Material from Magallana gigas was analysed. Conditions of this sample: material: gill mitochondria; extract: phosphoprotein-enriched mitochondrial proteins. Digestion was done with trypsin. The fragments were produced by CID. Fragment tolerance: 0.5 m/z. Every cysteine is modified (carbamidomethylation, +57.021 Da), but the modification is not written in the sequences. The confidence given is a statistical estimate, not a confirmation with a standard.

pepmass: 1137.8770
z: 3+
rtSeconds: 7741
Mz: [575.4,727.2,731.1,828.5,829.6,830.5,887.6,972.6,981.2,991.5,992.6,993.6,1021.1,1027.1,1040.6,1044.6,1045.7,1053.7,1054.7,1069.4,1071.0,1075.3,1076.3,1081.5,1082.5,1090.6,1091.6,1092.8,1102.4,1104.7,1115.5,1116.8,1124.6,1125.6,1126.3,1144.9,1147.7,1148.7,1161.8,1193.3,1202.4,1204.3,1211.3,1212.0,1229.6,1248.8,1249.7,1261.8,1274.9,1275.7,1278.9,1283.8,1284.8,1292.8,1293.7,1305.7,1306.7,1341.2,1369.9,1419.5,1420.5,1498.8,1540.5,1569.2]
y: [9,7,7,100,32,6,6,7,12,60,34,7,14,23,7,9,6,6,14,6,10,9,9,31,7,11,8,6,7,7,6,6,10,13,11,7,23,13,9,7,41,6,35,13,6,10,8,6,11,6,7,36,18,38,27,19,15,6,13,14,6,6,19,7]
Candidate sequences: {"VAYPENAFLHSDNEQEDFGTGVYPGVSIISR": 0.90}
Molecular formula: C152H223N39O51
Matched intensity: 61%
Cleavages seen: 12 of 30
Order not shown by the fragments: V1-A2, P4-L9, H10-S11, D12-F18, G25-V26, S27-R31
Identified fragments: y5 575.4; y8 828.5; y9 991.5; y10 1090.6; y11 1147.7; y12 1248.8; y13 1305.7; y22++ 1204.3; y28+++ 1027.1; y29+++ 1081.5; b11 1229.6; b21++ 1161.8; b22++ 1211.3; b23++ 1292.8; b24++ 1341.2; b26++ 1419.5; b10-NH3 1125.6; b23-H2O++ 1283.8; b10-H2O or b20-NH3++ 1124.6; y25++ or b25++ 1369.9; y8 iso1 829.6; y9 iso1 992.6; y10 iso1 1091.6; y11 iso1 1148.7; y12 iso1 1249.7; y13 iso1 1306.7